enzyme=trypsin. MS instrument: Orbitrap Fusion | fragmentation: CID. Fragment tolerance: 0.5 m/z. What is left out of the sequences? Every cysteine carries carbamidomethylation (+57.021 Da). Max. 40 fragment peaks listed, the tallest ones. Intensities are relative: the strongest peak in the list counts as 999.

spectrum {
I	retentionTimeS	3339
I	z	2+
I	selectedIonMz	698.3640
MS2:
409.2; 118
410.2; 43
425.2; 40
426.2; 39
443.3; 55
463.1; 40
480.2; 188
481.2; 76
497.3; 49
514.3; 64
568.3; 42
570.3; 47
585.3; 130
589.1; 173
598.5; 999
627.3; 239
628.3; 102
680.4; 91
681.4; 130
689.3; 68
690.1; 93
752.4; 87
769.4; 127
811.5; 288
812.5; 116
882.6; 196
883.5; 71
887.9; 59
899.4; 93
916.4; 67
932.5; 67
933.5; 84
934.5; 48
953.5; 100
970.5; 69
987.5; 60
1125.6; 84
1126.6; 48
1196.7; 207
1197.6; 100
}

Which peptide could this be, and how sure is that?
AQAGDAAIAFAYAR
Reliability: 99%

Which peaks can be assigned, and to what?
y12²⁺	598.5
y7	811.5
y5	627.3
y12	1196.7
y8	882.6
y4	480.2
b7	585.3
b8-NH3 or y6-NH3	681.4
b9	769.4
y3	409.2
y7 M+1	812.5
y5 M+1	628.3
y12 M+1	1197.6
y9	953.5
b10-NH3	899.4
b8-H2O or y6-H2O	680.4
b9-NH3	752.4
y11	1125.6
y4 M+1	481.2
y8 M+1	883.5
b11-NH3	970.5
prec-H2O²⁺	689.3
b10	916.4
b6	514.3
b11	987.5
b5	443.3
b6-NH3	497.3
y11 M+1	1126.6
y3 M+1	410.2
b7-NH3	568.3
b5-H2O	425.2

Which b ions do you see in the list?
b5, b6, b7, b9, b10 and b11.